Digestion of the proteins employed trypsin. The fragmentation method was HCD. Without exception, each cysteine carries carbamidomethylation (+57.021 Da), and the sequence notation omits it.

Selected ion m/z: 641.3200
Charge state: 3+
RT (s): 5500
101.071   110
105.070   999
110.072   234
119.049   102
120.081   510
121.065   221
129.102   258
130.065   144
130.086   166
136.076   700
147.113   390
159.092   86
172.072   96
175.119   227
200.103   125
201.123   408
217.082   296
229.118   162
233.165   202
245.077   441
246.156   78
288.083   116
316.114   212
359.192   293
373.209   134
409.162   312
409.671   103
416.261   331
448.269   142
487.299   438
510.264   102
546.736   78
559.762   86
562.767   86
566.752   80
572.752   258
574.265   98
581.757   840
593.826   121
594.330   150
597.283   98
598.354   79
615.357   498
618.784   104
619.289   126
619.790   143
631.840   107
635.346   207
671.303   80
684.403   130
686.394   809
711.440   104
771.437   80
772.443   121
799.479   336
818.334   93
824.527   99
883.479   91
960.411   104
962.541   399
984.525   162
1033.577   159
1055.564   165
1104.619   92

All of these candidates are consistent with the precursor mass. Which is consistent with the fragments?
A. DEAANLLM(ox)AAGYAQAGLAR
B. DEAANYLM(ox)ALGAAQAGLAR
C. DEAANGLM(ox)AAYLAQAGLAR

Result: C, DEAANGLM(ox)AAYLAQAGLAR. Matched b and y ions: 8 for A, 8 for B and 15 for C.

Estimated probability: 99%
Annotated peaks:
101.071,Imm-Q
136.076,Imm-Y
175.119,y1
217.082,a2
245.077,b2
246.156,y2
316.114,b3
416.261,y4
487.299,y5
615.357,y6
671.303,b7
686.394,y7
799.479,y8
818.334,b8
960.411,b10
962.541,y9
1033.577,y10
1104.619,y11